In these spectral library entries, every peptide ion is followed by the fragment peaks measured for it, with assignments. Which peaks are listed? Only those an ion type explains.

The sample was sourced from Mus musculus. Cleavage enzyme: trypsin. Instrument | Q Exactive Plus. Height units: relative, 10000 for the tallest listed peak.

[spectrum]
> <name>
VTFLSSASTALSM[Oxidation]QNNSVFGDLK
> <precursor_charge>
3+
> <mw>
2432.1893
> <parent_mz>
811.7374
No.|mass/charge|rel_int|Annotation
1|330.1804|10000|b3-18
2|579.3126|8877|y5
3|260.1972|8063|y2
4|1355.6221|5064|y12
5|879.4576|3434|y8
6|173.1286|3345|a2
7|201.1228|3185|b2
8|765.4107|2611|y7
9|432.2402|2530|y4
10|1268.5768|2366|y11
11|348.1926|2276|b3
12|993.4991|2108|y9
13|1468.7206|2081|y13
Match probability: 0.99

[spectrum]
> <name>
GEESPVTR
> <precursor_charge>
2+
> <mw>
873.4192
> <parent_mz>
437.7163
No.|mass/charge|rel_int|Annotation
1|70.0657|10000|imm. P
2|159.0762|9525|a2
3|187.0710|9364|b2
4|175.1186|8822|y1
5|472.2866|7536|y4
6|559.3172|6111|y5
7|688.3614|5605|y6
8|102.0552|5390|imm. E
9|84.0447|4713|imm. E-18
10|72.0813|4516|imm. V
11|236.6470|4315|y4^2
12|74.0605|2165|imm. T
13|276.1665|1916|y2
14|112.0869|1529|imm. R-17
15|670.3486|1075|y6-18
16|158.0919|1062|y1-17
Match probability: 0.98

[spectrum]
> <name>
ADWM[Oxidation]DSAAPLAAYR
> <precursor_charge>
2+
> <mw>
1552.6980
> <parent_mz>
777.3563
No.|mass/charge|rel_int|Annotation
1|690.3913|10000|y6
2|1034.5221|6450|y10
3|159.0912|5474|imm. W
4|761.4286|4902|y7
5|919.4984|4385|y9
6|832.4638|3650|y8
7|175.1184|1906|y1
8|373.1504|1489|b3
9|1117.5643|1316|y11-64
10|1181.5588|1159|y11
11|449.1457|1064|internal-DWM[Oxidation]
12|409.2177|1022|y3
13|338.1814|980|y2
14|263.0691|978|internal-M[Oxidation]D
15|334.1202|736|internal-WM[Oxidation]
16|480.2552|708|y4
17|520.1841|670|b4
18|355.1384|338|b3-18
19|353.2159|285|internal-AAPL
20|136.0751|283|imm. Y
21|564.1754|279|internal-DWM[Oxidation]D
22|1016.5117|254|y10-18
23|675.8021|239|y12-17^2
24|282.1818|224|internal-APL
25|864.3114|223|b8
26|673.3673|221|y6-17
27|350.1000|220|internal-M[Oxidation]DS
28|635.2056|216|b5
29|800.3228|205|b8-64
30|159.0774|195|a2
31|332.0897|195|internal-M[Oxidation]DS-18
32|502.1732|193|b4-18
Match probability: 0.99